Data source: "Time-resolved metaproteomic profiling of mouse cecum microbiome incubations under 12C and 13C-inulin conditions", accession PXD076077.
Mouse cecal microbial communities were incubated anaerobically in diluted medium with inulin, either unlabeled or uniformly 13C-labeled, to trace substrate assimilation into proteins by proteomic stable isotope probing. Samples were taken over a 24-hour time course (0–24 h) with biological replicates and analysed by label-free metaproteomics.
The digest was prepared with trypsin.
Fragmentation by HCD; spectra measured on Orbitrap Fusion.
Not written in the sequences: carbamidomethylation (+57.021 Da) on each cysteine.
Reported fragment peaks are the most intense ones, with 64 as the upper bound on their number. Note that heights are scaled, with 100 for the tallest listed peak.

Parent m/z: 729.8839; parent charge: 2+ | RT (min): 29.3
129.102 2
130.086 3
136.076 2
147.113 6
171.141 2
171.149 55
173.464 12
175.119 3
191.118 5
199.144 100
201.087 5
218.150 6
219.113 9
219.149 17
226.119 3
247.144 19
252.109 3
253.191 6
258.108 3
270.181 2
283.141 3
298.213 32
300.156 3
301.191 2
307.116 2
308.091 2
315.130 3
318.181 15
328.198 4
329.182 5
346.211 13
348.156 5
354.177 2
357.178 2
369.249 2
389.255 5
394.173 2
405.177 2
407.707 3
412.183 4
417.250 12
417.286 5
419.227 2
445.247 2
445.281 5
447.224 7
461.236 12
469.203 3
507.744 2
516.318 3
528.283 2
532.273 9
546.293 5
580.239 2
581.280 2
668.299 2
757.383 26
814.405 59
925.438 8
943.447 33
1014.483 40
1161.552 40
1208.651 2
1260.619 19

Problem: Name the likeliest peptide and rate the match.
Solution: VVVFAEGPQADQAK [99%]

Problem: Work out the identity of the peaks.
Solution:
* 129.102 = y1-H2O
* 130.086 = y1-NH3
* 147.113 = y1
* 171.149 = a2
* 191.118 = int. FA-CO
* 199.144 = b2
* 201.087 = int. AE
* 218.150 = y2
* 219.113 = int. FA
* 219.149 = int. VF-CO
* 226.119 = int. PQ
* 247.144 = int. VF
* 258.108 = int. AEG
* 283.141 = int. GPQ
* 298.213 = b3
* 315.130 = int. QAD
* 318.181 = int. VFA
* 328.198 = y3-H2O
* 329.182 = y3-NH3
* 346.211 = y3
* 348.156 = int. FAE
* 354.177 = int. GPQA
* 405.177 = int. FAEG
* 407.707 = y8^2
* 412.183 = int. EGPQ
* 417.250 = int. VVFA
* 417.286 = a4
* 445.281 = b4
* 447.224 = int. VFAE
* 461.236 = y4
* 507.744 = y10^2
* 516.318 = b5
* 532.273 = y5
* 581.280 = y11^2
* 757.383 = y7
* 814.405 = y8
* 925.438 = y9-H2O
* 943.447 = y9
* 1014.483 = y10
* 1161.552 = y11
* 1260.619 = y12

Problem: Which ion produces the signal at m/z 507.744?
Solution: m/z 507.744 corresponds to y10^2, i.e. the last 10 residues (AEGPQADQAK), charge 2+.

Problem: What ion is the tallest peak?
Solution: Identity of m/z 199.144: b2 - the first 2 residues (VV), charge 1+.

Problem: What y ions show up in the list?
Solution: y1, y2, y3, y4, y5, y7, y8, y9, y10, y11 and y12.

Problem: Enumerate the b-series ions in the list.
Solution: b2, b3, b4 and b5.